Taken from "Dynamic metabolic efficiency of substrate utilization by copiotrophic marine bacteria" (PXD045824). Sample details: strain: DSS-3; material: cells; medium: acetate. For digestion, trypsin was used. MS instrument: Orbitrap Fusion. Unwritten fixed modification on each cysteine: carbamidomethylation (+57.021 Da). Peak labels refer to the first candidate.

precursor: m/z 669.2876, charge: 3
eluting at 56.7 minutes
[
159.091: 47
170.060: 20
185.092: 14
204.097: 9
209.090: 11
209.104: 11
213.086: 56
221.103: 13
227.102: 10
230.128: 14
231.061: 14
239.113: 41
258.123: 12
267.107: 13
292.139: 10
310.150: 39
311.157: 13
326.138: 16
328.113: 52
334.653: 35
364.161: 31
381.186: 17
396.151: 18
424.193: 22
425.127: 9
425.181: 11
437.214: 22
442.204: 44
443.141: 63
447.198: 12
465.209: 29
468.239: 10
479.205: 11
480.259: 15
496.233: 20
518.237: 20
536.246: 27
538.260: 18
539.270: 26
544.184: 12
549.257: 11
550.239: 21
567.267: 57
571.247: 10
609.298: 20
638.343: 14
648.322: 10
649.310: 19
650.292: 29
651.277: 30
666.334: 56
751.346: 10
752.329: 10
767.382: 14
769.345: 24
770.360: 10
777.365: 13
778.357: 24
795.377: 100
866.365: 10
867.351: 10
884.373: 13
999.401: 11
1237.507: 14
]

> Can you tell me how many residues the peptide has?
Length: 18 residues.

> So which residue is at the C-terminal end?
Residue: asparagine (N).

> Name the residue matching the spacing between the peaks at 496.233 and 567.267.
Observed 71.034, residue mass 71.037, matched to alanine (A).

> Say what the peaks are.
y2+ +AN = 204.097 | y4+ +HT = 442.204 | y5+ +E = 571.247 | y6++ +P = 334.653 | y7+ +T = 769.345 | y8+ +D = 884.373 | y9+ +D = 999.401 | b2+ +WA = 258.123 | b4+ +TH = 496.233 | b5+ +A = 567.267 | b6+ +V = 666.334 | b7+ +E = 795.377 | b11+ = 1237.507 | y4-H2O+ = 424.193 | y4-NH3+ = 425.181 | y6-H2O+ = 650.292 | y6-NH3+ = 651.277 | y6-NH3++ = 326.138 | y8-H2O+ = 866.365 | y8-NH3+ = 867.351 | b5-H2O+ = 549.257 | b6-H2O+ = 648.322 | b7-H2O+ = 777.365 | a2+ = 230.128 | a5+ = 539.270 | a6+ = 638.343 | a7+ = 767.382 | int. PD-CO = 185.092 | int. EP-H2O = 209.090 | int. HA = 209.104 | int. PD = 213.086 | int. TH-H2O = 221.103 | int. EP = 227.102 | int. DD = 231.061 | int. TH = 239.113 | int. EH = 267.107 | int. ATH-H2O = 292.139 | int. ATH = 310.150 | int. PDD = 328.113 | int. PEH = 364.161 | int. ATHA = 381.186 | int. HAVE = 437.214 | int. PDDD = 443.141 | int. TPEH = 465.209 | int. PEHTA = 536.246 | int. PDDDT = 544.184 | immonium W = 159.091

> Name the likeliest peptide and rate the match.
1. WATHAVEPDDDTPEHTAN (0.99)

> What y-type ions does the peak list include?
y2, y4, y5, y6, y7, y8 and y9.

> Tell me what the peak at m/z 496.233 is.
m/z 496.233, ion b4+, the first 4 residues (WATH), charge 1+.

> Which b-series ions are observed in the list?
b2, b4, b5, b6, b7 and b11.